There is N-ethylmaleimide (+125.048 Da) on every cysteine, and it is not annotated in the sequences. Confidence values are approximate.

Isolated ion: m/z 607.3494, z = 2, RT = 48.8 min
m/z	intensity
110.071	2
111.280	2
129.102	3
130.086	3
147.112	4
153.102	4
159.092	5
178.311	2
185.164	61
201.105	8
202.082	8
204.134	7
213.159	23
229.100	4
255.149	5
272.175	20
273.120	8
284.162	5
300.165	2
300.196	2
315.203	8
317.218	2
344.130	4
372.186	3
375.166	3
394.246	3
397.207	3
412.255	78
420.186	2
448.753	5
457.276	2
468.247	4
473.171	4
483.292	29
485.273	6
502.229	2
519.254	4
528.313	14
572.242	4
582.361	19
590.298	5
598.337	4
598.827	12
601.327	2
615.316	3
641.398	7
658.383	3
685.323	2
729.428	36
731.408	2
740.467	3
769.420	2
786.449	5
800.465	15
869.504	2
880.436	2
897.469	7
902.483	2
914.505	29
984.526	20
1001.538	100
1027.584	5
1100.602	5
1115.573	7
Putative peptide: LVSNAFVAPPAK
Certainty: 0.99
Other contenders: n/a
Modifications: none | Elemental formula: C57H92N14O15 | Calculated monoisotopic mass: 1212.6867 Da | Share of listed intensity explained: 70% | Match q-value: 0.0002 | Measured neutral mass: 1212.684 Da | Order not shown by the fragments: P10-A11
Explained peaks:
110.071	2	unassigned
111.280	2	unassigned
129.102	3	y1-H2O
130.086	3	y1-NH3
147.112	4	y1
153.102	4	unassigned
159.092	5	unassigned
178.311	2	unassigned
185.164	61	a2
201.105	8	unassigned
202.082	8	int. SN
204.134	7	unassigned
213.159	23	b2
229.100	4	unassigned
255.149	5	unassigned
272.175	20	unassigned
273.120	8	int. SNA
284.162	5	unassigned
300.165	2	unassigned
300.196	2	unassigned
315.203	8	y3
317.218	2	unassigned
344.130	4	unassigned
372.186	3	int. VSNA
375.166	3	unassigned
394.246	3	y4-H2O
397.207	3	b4-NH3
412.255	78	y4
420.186	2	int. SNAF
448.753	5	unassigned
457.276	2	a5
468.247	4	b5-NH3
473.171	4	unassigned
483.292	29	y5
485.273	6	b5
502.229	2	unassigned
519.254	4	unassigned
528.313	14	unassigned
572.242	4	unassigned
582.361	19	y6
590.298	5	unassigned
598.337	4	unassigned
598.827	12	unassigned
601.327	2	unassigned
615.316	3	b6-NH3
641.398	7	unassigned
658.383	3	unassigned
685.323	2	unassigned
729.428	36	y7
731.408	2	b7
740.467	3	unassigned
769.420	2	unassigned
786.449	5	unassigned
800.465	15	y8
869.504	2	unassigned
880.436	2	unassigned
897.469	7	unassigned
902.483	2	unassigned
914.505	29	y9
984.526	20	unassigned
1001.538	100	y10
1027.584	5	unassigned
1100.602	5	y11
1115.573	7	unassigned
Probable second peptide in the scan: WIQQNNLIGK [z=2] - y2 at 204.134; y3 at 317.218; y6 at 658.383; y7 at 786.449; y9 at 1027.584

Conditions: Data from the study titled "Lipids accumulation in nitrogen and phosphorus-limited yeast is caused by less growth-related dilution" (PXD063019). Species in the dataset: Yarrowia lipolytica and Rhodotorula toruloides. Conditions of this sample: strain: IFO0880; material: cells; method: label-free data-dependent acquisition, Orbitrap Fusion Lumos. enzyme=trypsin. Note that fragmentation was by HCD.